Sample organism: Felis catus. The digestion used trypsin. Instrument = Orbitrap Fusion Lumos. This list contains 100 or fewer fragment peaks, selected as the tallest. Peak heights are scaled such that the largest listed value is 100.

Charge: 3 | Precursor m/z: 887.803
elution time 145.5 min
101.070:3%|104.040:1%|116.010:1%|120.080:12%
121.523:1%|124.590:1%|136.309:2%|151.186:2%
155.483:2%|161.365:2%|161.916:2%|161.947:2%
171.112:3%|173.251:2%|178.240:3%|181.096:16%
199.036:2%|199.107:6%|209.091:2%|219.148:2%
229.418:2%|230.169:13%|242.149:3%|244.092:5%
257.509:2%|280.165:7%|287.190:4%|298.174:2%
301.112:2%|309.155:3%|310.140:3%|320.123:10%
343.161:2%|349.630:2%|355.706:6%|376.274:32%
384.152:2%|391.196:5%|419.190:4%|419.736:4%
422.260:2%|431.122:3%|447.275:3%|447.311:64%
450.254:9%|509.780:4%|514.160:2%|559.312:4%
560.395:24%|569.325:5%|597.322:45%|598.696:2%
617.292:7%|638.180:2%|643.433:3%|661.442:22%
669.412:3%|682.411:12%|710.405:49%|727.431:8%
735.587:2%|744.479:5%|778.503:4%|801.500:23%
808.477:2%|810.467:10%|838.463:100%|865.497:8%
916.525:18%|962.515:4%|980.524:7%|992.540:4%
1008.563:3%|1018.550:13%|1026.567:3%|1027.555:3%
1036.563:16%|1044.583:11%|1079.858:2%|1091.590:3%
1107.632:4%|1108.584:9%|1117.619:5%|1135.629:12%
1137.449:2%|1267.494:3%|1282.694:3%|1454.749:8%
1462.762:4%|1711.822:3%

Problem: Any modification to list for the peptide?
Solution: Yes; a TMT 6/10/11-plex tag on the N-terminus, oxidation on M16 and a TMT 6/10/11-plex tag on K20.

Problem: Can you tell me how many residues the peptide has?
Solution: 20 residues.

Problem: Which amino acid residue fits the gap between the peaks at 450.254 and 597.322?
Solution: Subtraction gives 147.068, which matches the residue mass of phenylalanine (F) (147.068).

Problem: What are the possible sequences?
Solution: {"[+229.1629]-GYFIQPTVFGDVQDGM[+15.9949]TIAK[+229.1629]": 0.99}

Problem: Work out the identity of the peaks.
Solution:
376.274,y1
447.311,y2
560.395,y3
661.442,y4
808.477,y5
865.497,y6
980.524,y7
1108.584,y8
287.190,b1
450.254,b2
597.322,b3
710.405,b4
838.463,b5
1036.563,b7
1135.629,b8
1282.694,b9
1454.749,b11
643.433,y4-H2O
744.479,y5-CH4SO
801.500,y6-CH4SO
916.525,y7-CH4SO
962.515,y7-H2O
1044.583,y8-CH4SO
1462.762,y12-CH4SO
1018.550,b7-H2O
1117.619,b8-H2O
422.260,a2
569.325,a3
682.411,a4
810.467,a5
1008.563,a7
1107.632,a8
171.112,int(PT-CO)
181.096,int(PT-H2O)
199.107,int(PT)
242.149,int(IQ)
244.092,int(QD)
280.165,int(PTV-H2O)
298.174,int(PTV)
301.112,int(QDG)
320.123,int(FGD)
343.161,int(DVQ)
419.190,int(VFGD)
617.292,int(PTVFGD)
101.070,Q immonium
120.080,F immonium
230.169,intact tag

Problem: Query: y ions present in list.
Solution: y1, y2, y3, y4, y5, y6, y7 and y8.

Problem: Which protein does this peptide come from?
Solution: Aldehyde dehydrogenase domain-containing protein (ALDH2, A0ABI8ADG5), residues 395 to 414.

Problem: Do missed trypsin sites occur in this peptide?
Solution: None present.